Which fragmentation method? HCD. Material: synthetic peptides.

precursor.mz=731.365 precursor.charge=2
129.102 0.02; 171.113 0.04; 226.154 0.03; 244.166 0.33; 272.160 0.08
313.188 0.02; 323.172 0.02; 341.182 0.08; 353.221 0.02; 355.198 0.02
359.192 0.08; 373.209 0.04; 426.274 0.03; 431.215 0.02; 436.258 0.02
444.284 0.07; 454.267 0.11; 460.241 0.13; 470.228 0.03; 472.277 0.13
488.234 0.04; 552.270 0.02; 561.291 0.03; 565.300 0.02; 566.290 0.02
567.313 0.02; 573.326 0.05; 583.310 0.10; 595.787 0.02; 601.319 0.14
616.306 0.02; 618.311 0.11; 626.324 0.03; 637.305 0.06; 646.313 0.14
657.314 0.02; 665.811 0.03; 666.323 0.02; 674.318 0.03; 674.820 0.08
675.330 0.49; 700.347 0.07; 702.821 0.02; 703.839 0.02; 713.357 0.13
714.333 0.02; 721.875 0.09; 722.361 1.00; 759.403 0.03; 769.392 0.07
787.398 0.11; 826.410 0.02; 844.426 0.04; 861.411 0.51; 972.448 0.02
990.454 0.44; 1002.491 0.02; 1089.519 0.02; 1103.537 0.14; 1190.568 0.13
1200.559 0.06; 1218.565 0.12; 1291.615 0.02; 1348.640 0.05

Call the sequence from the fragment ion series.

The precursor ion at m/z 731.365 carries charge 2+, so its neutral mass is 1460.715 Da.

y series from the C-terminal end, starting value H2O + H+ (19.018):
y2 244.166: +225.148 = a gap (could be K + P, in either order)
y3 373.209: +129.043 = E
y4 460.241: +87.032 = S
y5 561.291: +101.050 = T
y6 618.311: +57.020 = G
y7 675.330: +57.019 = G
y8 861.411: +186.081 = W
y9 990.454: +129.043 = E
y10 1103.537: +113.083 = L/I
y11 1190.568: +87.031 = S
y12 1291.615: +101.047 = T
y13 1348.640: +57.025 = G
From the last y ion up to MH+: 113.08 = L/I

b series, read from the N-terminus, starting from a proton (1.007):
b2 171.113: +170.106 = a gap (could be A + V, or G + L/I, in either order)
b3 272.160: +101.047 = T
b4 359.192: +87.032 = S
b5 472.277: +113.085 = L/I
b6 601.319: +129.042 = E
b7 787.398: +186.079 = W
b8 844.426: +57.028 = G
b10 1002.491: +158.065 = a gap (could be A + S, or G + T, in either order)
b11 1089.519: +87.028 = S
b12 1218.565: +129.046 = E
Whole peptide (MH+, less water) minus the last b ion: 225.15 = a gap (could be K + P, in either order)

Combined: LGTSLEWGGTSE{225.148}. These steps give only the mass of each gap. Mass does not tell L from I, so L stands for either.

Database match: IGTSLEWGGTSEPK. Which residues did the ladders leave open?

PK accounts for the 225.148 gap (calc. 225.148).
Its calculated mass is 1460.715 Da, and the precursor gives 1460.715.

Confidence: 0.99
Marked peaks: y1-H2O 129.102 | b2 171.113 | y2-H2O 226.154 | y2 244.166 | b3 272.160 | b4-H2O 341.182 | y3-H2O 355.198 | b4 359.192 | y3 373.209 | int(TSLE) 431.215 | a5 444.284 | b5-H2O 454.267 | y4 460.241 | b5 472.277 | y10²⁺ 552.270 | y5 561.291 | a6 573.326 | b6-H2O 583.310 | y11²⁺ 595.787 | b6 601.319 | y6 618.311 | y12-H2O²⁺ 637.305 | y12²⁺ 646.313 | y7-H2O 657.314 | y13-H2O²⁺ 665.811 | y13²⁺ 674.820 | y7 675.330 | precursor-H2O²⁺ 722.361 | a7 759.403 | b7-H2O 769.392 | b7 787.398 | b8-H2O 826.410 | b8 844.426 | y8 861.411 | y9-H2O 972.448 | y9 990.454 | b10 1002.491 | b11 1089.519 | y10 1103.537 | y11 1190.568 | b12-H2O 1200.559 | b12 1218.565 | y12 1291.615 | y13 1348.640